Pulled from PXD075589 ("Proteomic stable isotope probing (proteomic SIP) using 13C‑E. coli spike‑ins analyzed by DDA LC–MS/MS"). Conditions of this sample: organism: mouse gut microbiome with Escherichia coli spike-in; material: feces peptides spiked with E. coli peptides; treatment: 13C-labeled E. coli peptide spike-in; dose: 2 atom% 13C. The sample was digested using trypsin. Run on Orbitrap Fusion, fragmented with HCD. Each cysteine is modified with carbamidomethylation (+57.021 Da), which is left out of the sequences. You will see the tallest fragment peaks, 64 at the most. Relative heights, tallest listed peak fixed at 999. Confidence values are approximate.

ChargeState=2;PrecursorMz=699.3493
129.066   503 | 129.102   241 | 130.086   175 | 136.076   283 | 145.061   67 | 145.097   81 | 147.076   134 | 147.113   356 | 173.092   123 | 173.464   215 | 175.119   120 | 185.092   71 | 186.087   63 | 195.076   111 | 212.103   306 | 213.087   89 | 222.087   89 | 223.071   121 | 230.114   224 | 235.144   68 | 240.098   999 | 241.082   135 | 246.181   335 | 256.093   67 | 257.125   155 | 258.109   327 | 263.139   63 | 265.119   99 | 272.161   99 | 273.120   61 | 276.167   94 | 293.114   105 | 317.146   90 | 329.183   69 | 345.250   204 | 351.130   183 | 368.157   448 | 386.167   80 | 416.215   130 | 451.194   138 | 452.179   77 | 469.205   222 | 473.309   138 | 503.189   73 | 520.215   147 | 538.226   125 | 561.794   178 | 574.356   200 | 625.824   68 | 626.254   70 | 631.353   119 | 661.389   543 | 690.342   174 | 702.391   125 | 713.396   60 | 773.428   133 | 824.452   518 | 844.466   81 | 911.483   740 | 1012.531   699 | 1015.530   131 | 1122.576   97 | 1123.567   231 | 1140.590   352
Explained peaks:
- 129.10: y1-18
- 130.09: y1-17
- 136.08: immonium Y
- 147.11: y1
- 230.11: a2
- 240.10: b2-18
- 241.08: b2-17
- 246.18: y2
- 257.13: internal QQ
- 258.11: b2
- 317.15: internal QTS
- 329.18: internal TQV
- 345.25: y3
- 368.16: b3-18
- 386.17: b3
- 416.22: internal STQV
- 469.21: b4-18
- 473.31: y4
- 561.79: y10-18(2+)
- 574.36: y5
- 625.82: y11-18(2+)
- 661.39: y6
- 690.34: parent-18(2+)
- 824.45: y7
- 911.48: y8
- 1012.53: y9
- 1122.58: y10-18
- 1123.57: y10-17
- 1140.59: y10
Peptide matches:
- EQQTSYSTQVVK: 99%
Explained intensity: 67% | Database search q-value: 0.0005 | Precursor neutral mass: 1396.684 Da | Specificity: one end was not made by the enzyme | Stretches of unproven order: E1-Q2